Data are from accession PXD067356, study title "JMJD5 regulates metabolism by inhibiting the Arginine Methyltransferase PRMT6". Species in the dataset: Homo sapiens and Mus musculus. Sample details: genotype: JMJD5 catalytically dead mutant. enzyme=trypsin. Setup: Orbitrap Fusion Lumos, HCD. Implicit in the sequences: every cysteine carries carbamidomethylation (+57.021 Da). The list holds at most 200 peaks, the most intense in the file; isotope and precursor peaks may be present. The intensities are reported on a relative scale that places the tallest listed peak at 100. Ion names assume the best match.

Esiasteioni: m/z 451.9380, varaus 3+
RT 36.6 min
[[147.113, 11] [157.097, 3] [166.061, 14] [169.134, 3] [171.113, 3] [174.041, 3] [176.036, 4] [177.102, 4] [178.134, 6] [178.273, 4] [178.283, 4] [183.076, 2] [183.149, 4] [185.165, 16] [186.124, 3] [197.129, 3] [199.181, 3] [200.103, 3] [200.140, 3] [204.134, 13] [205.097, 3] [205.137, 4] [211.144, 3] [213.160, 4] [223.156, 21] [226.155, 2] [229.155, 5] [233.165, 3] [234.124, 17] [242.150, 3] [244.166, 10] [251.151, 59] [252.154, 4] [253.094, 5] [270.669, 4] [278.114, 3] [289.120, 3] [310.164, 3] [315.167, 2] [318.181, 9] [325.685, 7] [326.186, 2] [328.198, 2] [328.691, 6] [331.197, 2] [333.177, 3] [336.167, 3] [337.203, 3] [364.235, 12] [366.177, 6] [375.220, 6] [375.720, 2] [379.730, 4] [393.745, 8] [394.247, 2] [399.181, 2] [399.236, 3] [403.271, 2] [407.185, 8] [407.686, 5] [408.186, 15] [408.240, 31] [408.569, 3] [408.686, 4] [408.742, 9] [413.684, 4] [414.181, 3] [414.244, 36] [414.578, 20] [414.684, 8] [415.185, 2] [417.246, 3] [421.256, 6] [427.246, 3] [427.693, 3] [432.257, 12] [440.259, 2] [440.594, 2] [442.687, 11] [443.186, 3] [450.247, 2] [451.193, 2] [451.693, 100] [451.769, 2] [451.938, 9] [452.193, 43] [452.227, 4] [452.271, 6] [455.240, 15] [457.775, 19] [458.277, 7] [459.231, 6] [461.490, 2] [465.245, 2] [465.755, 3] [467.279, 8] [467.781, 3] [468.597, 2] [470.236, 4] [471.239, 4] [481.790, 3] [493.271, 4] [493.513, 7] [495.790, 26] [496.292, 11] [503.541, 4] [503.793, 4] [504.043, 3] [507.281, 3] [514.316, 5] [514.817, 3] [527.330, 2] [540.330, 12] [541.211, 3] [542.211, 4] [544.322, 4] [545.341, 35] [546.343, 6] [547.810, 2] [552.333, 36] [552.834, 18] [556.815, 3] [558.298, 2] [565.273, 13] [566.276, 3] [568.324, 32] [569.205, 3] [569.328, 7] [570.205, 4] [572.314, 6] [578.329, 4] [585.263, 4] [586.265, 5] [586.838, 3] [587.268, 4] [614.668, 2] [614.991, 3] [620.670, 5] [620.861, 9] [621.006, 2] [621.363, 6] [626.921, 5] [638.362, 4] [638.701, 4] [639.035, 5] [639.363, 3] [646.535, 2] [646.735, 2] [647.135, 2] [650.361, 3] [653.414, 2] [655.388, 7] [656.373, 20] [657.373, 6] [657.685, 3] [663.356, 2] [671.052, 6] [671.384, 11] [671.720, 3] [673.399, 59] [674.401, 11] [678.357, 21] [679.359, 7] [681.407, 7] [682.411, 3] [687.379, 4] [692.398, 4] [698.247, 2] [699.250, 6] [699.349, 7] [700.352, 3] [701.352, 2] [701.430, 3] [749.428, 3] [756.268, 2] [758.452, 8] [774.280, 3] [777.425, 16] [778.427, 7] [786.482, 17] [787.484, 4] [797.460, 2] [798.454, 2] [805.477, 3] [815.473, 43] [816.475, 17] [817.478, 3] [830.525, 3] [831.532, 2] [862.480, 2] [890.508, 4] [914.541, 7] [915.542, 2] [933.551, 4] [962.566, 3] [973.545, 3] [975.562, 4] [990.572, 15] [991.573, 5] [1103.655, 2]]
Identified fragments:
- y1, 147.113
- int LG, 171.113
- int GF-CO, 177.102
- int GF, 205.097
- a2, 223.156
- int IQ, 242.150
- b2, 251.151
- b2 iso1, 252.154
- int LGF, 318.181
- y5-H2O(2+), 328.198
- y5-NH3(2+), 328.691
- y5(2+), 337.203
- b3, 364.235
- y6(2+), 393.745
- y6(2+) iso1, 394.247
- int IRE, 399.236
- y3-H2O, 414.244
- b4, 421.256
- y3, 432.257
- prec(3+), 451.938
- prec(3+) iso1, 452.271
- int HLGF, 455.240
- y7(2+), 467.279
- y7(2+) iso1, 467.781
- y8(2+), 495.790
- y8(2+) iso1, 496.292
- y4-H2O, 527.330
- a5, 540.330
- y4, 545.341
- y4 iso1, 546.343
- y9(2+), 552.333
- y9(2+) iso1, 552.834
- b5, 568.324
- b5 iso1, 569.328
- y10(2+), 620.861
- y10(2+) iso1, 621.363
- a6, 653.414
- y5-H2O, 655.388
- y5-NH3, 656.373
- y5-NH3 iso1, 657.373
- y5, 673.399
- y5 iso1, 674.401
- b6, 681.407
- b6 iso1, 682.411
- y6, 786.482
- y6 iso1, 787.484
- y7, 933.551
- y8-NH3, 973.545
- y8, 990.572
- y8 iso1, 991.573
- y9, 1103.655
Candidate: LHLGFIQIREK (prob. 99%)
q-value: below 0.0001 | Measured neutral mass: 1352.792 Da | Order not fixed by the main ion series: R9-E10